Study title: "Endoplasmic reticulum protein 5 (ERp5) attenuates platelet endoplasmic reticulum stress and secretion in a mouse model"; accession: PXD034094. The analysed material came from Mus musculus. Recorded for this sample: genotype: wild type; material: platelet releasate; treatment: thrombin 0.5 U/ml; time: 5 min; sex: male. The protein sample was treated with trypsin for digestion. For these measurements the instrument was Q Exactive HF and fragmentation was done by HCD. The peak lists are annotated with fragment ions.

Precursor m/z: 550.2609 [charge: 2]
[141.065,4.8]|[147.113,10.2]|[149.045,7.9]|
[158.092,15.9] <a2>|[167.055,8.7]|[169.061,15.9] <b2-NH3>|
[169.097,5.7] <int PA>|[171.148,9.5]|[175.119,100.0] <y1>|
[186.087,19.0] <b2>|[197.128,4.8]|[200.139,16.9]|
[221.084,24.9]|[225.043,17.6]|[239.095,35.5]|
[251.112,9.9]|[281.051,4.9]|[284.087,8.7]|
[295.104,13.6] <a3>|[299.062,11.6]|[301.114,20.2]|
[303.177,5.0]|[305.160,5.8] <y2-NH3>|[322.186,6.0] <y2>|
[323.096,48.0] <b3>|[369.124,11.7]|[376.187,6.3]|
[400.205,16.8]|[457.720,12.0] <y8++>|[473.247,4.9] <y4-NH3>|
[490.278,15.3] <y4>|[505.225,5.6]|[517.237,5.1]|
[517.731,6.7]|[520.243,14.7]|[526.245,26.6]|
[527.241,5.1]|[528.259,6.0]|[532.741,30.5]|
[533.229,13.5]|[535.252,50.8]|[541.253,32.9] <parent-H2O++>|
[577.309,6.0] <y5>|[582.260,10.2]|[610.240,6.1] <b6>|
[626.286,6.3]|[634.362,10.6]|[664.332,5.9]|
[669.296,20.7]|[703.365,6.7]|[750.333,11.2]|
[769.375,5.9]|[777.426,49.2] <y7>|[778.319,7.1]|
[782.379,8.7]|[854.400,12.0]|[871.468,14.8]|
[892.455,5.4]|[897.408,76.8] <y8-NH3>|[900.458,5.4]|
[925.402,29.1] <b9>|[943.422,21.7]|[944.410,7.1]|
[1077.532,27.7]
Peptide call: GQDLSSPAFR with a sodium ion in place of a proton (+21.982 Da) (unlocalised) - 0.90
Protein match: Thrombospondin-1 (Thbs1, P35441)